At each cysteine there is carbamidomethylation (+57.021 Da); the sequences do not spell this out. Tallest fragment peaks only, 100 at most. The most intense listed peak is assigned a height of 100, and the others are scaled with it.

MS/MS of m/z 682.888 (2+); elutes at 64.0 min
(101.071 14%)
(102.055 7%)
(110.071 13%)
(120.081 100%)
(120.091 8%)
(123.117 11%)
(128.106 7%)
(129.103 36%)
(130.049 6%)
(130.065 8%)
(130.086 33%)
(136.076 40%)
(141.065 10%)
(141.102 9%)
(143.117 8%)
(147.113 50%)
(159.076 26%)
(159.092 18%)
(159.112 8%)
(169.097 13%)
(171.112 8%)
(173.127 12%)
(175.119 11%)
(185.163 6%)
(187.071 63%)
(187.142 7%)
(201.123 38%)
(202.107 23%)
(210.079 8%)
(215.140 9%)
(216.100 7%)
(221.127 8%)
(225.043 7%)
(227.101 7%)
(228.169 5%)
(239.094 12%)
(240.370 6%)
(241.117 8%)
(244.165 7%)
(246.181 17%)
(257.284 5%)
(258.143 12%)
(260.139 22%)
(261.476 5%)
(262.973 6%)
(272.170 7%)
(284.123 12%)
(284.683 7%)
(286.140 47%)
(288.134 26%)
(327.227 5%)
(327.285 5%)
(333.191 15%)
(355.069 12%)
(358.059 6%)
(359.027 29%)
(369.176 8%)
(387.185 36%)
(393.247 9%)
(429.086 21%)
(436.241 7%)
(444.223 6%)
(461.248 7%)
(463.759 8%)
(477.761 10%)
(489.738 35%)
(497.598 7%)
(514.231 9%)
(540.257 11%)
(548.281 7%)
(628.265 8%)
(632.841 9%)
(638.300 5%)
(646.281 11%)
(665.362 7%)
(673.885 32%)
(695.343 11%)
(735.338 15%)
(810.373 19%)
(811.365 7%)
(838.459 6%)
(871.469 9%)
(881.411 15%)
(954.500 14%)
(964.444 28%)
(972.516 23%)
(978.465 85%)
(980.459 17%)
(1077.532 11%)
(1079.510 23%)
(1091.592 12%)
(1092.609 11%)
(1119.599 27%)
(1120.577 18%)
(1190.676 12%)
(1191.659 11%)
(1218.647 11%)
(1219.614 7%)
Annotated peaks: y1+ = 147.11 | y2+ = 246.18 | y3+ = 393.25 | y6+ = 665.36 | b7+ = 871.47 | b7++ = 436.24 | b8+ = 972.52 | b9+ = 1119.60 | b10+ = 1218.65 | y1-H2O+ = 129.10 | y1-NH3+ = 130.09 | y2-H2O+ = 228.17 | y10-H2O+ = 1191.66 | b8-H2O+ = 954.50 | b8-H2O++ = 477.76 | a1+ = 128.11 | a9+ = 1091.59 | prec-H2O++ = 673.89 | Imm-Q = 101.07 | Imm-F = 120.08
Best hit: (ac)-LRQIFNGTFVK 0.45

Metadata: This sample is of Mus musculus origin. Digest: trypsin. Fragmentation was carried out by HCD, with Q Exactive HF as the instrument.